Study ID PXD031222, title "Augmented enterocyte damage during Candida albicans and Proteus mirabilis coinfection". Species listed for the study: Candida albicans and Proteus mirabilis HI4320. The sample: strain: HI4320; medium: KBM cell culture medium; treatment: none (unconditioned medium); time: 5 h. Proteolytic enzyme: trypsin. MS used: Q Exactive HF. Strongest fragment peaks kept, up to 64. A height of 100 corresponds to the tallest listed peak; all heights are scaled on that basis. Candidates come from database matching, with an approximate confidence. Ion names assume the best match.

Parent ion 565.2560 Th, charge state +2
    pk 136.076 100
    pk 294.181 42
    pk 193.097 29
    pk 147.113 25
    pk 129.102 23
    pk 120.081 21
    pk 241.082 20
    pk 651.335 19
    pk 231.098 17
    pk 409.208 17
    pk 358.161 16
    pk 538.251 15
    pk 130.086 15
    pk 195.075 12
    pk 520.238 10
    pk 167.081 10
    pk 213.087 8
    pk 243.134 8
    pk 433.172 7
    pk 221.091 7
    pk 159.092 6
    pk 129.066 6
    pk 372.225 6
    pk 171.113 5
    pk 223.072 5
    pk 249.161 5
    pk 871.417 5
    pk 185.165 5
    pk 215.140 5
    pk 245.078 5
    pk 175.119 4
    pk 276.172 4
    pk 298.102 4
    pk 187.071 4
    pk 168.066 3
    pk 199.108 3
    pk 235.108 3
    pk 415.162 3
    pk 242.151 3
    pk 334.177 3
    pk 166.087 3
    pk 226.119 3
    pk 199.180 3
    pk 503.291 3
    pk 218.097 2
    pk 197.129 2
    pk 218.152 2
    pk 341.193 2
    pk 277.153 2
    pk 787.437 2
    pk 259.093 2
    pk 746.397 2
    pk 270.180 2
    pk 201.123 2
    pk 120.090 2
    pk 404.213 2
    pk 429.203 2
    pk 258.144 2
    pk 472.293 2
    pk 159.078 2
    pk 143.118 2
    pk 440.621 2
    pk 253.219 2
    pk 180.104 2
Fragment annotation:
* 147.113 = y1 +K
* 294.181 = y2 +F
* 409.208 = y3 +D
* 538.251 = y4 +E
* 651.335 = y5 +I
* 871.417 = y7 +GY
* 259.093 = b2 +EE
* 129.102 = y1-H2O
* 130.086 = y1-NH3
* 276.172 = y2-H2O
* 277.153 = y2-NH3
* 520.238 = y4-H2O
* 241.082 = b2-H2O
* 298.102 = b3-H2O
* 231.098 = a2
* 159.078 = int. EG-CO
* 187.071 = int. EG
* 193.097 = int. GY-CO
* 215.140 = int. IE-CO
* 221.091 = int. GY
* 243.134 = int. IE
* 245.078 = int. ED
* 334.177 = int. GYI
* 358.161 = int. IED
* 120.081 = imm. F
* 136.076 = imm. Y
Top hit: EEGYIEDFK (99%)
Molecular formula: C51H72N10O19
Calculated mass: 1128.4975 Da
Share of listed intensity explained: 75%
Organism: Proteus mirabilis
Observed mass: 1128.497 Da
Order not shown by the fragments: G3-Y4